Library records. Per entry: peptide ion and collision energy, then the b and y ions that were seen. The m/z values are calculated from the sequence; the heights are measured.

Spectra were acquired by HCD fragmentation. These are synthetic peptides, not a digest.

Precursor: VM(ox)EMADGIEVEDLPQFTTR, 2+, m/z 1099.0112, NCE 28
175.119	14	y1
247.111	14	b2
276.167	4	y2
376.154	28	b3
377.214	12	y3
507.194	12	b4
524.283	14	y4
578.231	10	b5
693.258	11	b6
749.394	100	y6
750.280	4	b7
862.478	28	y7
863.364	19	b8
977.505	21	y8
992.406	11	b9
1091.475	11	b10
1106.548	44	y9
1205.616	20	y10
1334.659	57	y11
1447.743	3	y12
1448.628	8	b13
1504.764	20	y13
1619.791	11	y14

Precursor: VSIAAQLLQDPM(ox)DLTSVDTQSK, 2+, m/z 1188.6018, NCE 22
147.113	2	y1
187.108	1	b2
234.145	19	y2
300.192	2	b3
362.203	11	y3
371.229	8	b4
442.266	8	b5
463.251	22	y4
570.325	27	b6
578.278	100	y5
677.346	17	y6
683.409	48	b7
764.378	43	y7
796.493	34	b8
847.401	2	y15++
865.426	35	y8
903.943	3	y16++
924.551	47	b9
967.972	13	y17++
978.510	10	y9
1003.491	13	y18++
1039.010	8	y19++
1039.578	62	b10
1093.537	7	y10
1095.552	5	y20++
1136.631	1	b11
1240.573	2	y11
1283.666	2	b12
1337.625	75	y12
1398.693	3	b13
1452.652	64	y13
1511.777	10	b14
1580.711	32	y14
1612.825	7	b15
1693.795	23	y15
1699.857	1	b16
1798.926	7	b17
1806.879	11	y16
1913.953	3	b18
1934.938	2	y17

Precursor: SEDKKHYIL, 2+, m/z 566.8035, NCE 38
132.102	37	y1
217.082	100	b2
245.186	57	y2
332.109	31	b3
363.182	10	b6++
408.249	8	y3
444.714	74	b7++
458.766	16	y7++
501.256	29	b8++
545.308	35	y4
588.299	26	b5
888.421	50	b7
916.525	20	y7

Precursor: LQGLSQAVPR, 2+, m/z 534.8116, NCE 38
175.119	35	y1
242.150	27	b2
272.172	35	y2
299.171	27	b3
371.240	10	y3
442.277	16	y4
570.336	12	y5
657.368	38	y6
770.452	10	y7
827.473	100	y8
955.532	4	y9

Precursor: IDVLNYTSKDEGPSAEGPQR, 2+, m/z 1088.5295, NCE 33
175.119	16	y1
229.118	29	b2
328.187	92	b3
400.230	15	y3
441.271	13	b4
457.252	93	y4
555.314	21	b5
586.294	23	y5
635.805	7	y12++
657.331	13	y6
679.321	7	y13++
718.377	18	b6
729.845	13	y14++
744.363	7	y7
811.376	29	y15++
819.425	3	b7
841.416	42	y8
868.398	45	y16++
898.438	100	y9
906.457	3	b8
924.940	37	y17++
974.474	76	y18++
1027.480	81	y10
1031.987	20	y19++
1142.507	93	y11
1149.579	24	b10
1270.602	38	y12
1278.621	17	b11
1335.643	3	b12
1357.634	73	y13
1458.682	65	y14
1621.745	22	y15
1735.788	14	y16

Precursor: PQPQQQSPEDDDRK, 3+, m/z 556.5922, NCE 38
147.113	10	y1
226.119	100	b2
303.214	22	y2
418.241	29	y3
437.699	30	y7++
451.230	28	b4
533.268	19	y4
579.289	18	b5
648.295	19	y5
721.829	26	y12++
777.337	19	y6
874.390	75	y7
961.422	29	y8

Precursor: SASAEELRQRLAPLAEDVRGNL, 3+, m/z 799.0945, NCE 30
132.102	2	y1
159.076	9	b2
246.108	3	b3
246.145	1	y2
317.146	1	b4
446.188	1	b5
459.267	1	y4
542.293	9	y10++
558.336	88	y5
564.791	9	b10++
575.231	1	b6
621.333	4	b11++
656.852	8	b12++
673.363	4	y6
776.434	4	y14++
797.439	4	b15++
802.405	3	y7
844.416	2	b8
861.960	5	b16++
873.442	5	y8
919.474	100	b17++
969.008	1	b18++
975.548	1	y17++
986.527	2	y9
1083.579	10	y10
1154.616	3	y11
1154.622	3	y21++

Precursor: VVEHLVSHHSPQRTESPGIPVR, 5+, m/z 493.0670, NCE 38
175.119	59	y1
186.124	30	y3++
199.144	7	b2
274.187	30	y2
371.240	100	y3
465.246	9	b4
484.324	2	y4
541.346	6	y5
563.294	3	b10++
578.330	8	b5
638.398	7	y6
666.361	2	y18+++
668.870	18	y12++
677.398	3	b6
712.386	14	y13++
725.430	4	y7
764.430	2	b7
780.916	8	y14++
892.961	2	y16++
912.461	4	b16++
942.495	5	y17++
955.521	3	y9

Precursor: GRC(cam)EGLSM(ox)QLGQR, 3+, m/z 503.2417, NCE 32
175.119	18	y1
214.130	3	b2
237.145	1	y4++
252.105	4	b4++
280.616	3	b5++
301.174	1	y5++
303.178	6	y2
337.158	1	b6++
360.199	100	y3
374.160	1	b3
374.692	5	y6++
380.674	5	b7++
418.208	3	y7++
454.192	6	b8++
473.283	66	y4
503.203	7	b4
518.221	1	b9++
560.225	43	b5
601.342	63	y5
673.309	64	b6
748.377	12	y6
760.341	25	b7
835.409	13	y7
907.376	11	b8
1035.435	8	b9

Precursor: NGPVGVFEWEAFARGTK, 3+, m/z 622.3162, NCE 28
147.113	6	y1
172.072	5	b2
269.124	3	b3
305.182	2	y3
340.198	3	y6++
368.193	1	b4
375.716	2	y7++
440.238	1	y8++
461.283	2	y4
532.320	3	y5
533.277	4	y9++
597.799	3	y10++
671.333	27	y11++
679.389	5	y6
720.867	13	y12++
749.378	100	y13++
798.912	22	y14++
847.438	30	y15++
875.949	8	y16++
879.468	5	y8
1065.548	4	y9
1194.590	2	y10
1341.659	1	y11